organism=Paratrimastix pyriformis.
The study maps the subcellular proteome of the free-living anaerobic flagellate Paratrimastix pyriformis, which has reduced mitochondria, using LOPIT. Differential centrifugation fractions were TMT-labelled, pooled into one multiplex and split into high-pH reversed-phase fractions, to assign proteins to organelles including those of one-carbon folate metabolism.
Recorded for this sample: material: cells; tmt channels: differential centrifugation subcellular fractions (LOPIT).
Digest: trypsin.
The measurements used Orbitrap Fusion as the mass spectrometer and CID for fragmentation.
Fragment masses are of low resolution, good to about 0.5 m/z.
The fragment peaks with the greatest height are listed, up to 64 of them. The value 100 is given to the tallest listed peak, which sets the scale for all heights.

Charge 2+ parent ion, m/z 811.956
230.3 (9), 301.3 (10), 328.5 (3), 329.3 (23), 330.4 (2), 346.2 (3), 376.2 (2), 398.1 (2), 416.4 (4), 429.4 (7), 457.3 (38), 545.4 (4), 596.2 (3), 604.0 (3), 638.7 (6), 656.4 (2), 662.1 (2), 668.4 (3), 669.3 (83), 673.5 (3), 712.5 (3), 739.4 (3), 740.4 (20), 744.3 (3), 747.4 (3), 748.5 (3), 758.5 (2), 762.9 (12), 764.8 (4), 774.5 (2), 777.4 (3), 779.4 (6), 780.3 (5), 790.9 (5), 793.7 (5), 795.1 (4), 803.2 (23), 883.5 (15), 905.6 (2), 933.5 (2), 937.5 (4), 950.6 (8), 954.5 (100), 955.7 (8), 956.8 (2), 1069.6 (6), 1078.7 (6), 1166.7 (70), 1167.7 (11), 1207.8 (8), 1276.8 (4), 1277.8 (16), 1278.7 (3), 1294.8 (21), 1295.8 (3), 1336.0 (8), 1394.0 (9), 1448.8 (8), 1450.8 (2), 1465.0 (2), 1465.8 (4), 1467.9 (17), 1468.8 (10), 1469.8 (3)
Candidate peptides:
  (tmt)-VQPDAPIQEQLR (0.99)
Modified residues: a TMT 6/10/11-plex tag on the N-terminus; Cleavages seen: 9 of 11; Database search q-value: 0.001; Protein's organism: Paratrimastix pyriformis; Neutral mass: 1621.897 Da; Termini: one end was not made by the enzyme; Order not shown by the fragments: P6-I7, Q10-L11
Ions assigned:
230.3 9 unknown
301.3 10 a(1)
328.5 3 unknown
329.3 23 b(1)
330.4 2 unknown
346.2 3 unknown
376.2 2 unknown
398.1 2 unknown
416.4 4 y(3)
429.4 7 a(2)
457.3 38 b(2)
545.4 4 y(4)
596.2 3 unknown
604.0 3 unknown
638.7 6 unknown
656.4 2 y(5)-NH3
662.1 2 unknown
668.4 3 unknown
669.3 83 b(4)
673.5 3 y(5)
712.5 3 a(5)
739.4 3 unknown
740.4 20 b(5)
744.3 3 unknown
747.4 3 unknown
748.5 3 unknown
758.5 2 unknown
762.9 12 unknown
764.8 4 unknown
774.5 2 unknown
777.4 3 unknown
779.4 6 unknown
780.3 5 unknown
790.9 5 unknown
793.7 5 unknown
795.1 4 unknown
803.2 23 precursor-H2O^2
883.5 15 y(7)
905.6 2 unknown
933.5 2 b(7)-NH3
937.5 4 y(8)-NH3
950.6 8 b(7)
954.5 100 y(8)
955.7 8 y(8) iso1
956.8 2 unknown
1069.6 6 y(9)
1078.7 6 b(8)
1166.7 70 y(10)
1167.7 11 y(10) iso1
1207.8 8 b(9)
1276.8 4 y(11)-H2O
1277.8 16 y(11)-NH3
1278.7 3 y(11)-NH3 iso1
1294.8 21 y(11)
1295.8 3 y(11) iso1
1336.0 8 unknown
1394.0 9 unknown
1448.8 8 b(11)
1450.8 2 unknown
1465.0 2 unknown
1465.8 4 unknown
1467.9 17 unknown
1468.8 10 unknown
1469.8 3 unknown